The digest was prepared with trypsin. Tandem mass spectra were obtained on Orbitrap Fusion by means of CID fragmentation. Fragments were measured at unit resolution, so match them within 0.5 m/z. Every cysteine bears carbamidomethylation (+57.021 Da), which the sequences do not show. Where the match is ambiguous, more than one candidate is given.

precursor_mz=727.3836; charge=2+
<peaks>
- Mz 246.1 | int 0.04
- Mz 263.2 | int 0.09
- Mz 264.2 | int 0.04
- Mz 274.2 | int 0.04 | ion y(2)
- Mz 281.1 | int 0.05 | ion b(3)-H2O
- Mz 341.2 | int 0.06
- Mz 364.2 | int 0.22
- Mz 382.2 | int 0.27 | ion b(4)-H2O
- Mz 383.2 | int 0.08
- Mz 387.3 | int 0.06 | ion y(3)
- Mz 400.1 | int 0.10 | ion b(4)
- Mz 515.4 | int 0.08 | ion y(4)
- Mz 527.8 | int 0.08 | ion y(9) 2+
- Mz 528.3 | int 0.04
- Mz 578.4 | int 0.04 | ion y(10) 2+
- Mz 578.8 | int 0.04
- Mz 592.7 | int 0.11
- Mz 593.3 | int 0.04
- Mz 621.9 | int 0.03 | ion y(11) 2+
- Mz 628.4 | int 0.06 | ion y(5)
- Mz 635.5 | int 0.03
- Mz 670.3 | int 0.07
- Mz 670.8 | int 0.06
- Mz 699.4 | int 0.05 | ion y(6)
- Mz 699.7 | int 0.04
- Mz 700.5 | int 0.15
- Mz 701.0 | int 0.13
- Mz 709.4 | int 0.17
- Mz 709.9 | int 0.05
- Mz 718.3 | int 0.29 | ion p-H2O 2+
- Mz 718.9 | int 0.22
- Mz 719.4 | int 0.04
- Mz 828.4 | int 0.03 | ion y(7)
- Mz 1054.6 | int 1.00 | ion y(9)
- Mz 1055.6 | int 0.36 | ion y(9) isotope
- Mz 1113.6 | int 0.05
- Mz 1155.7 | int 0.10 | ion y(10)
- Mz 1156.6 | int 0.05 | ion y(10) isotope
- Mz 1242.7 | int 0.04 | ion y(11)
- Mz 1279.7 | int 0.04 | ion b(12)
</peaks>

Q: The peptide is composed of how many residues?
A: 13 residues in total.

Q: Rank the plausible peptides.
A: NPSTPEEALQLVR (0.99)

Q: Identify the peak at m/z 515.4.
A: m/z 515.4 is due to y(4), that is, the last 4 residues (QLVR), charge 1+.

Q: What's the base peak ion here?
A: The identity of the m/z 1054.6 peak is y(9): the last 9 residues (PEEALQLVR), charge 1+.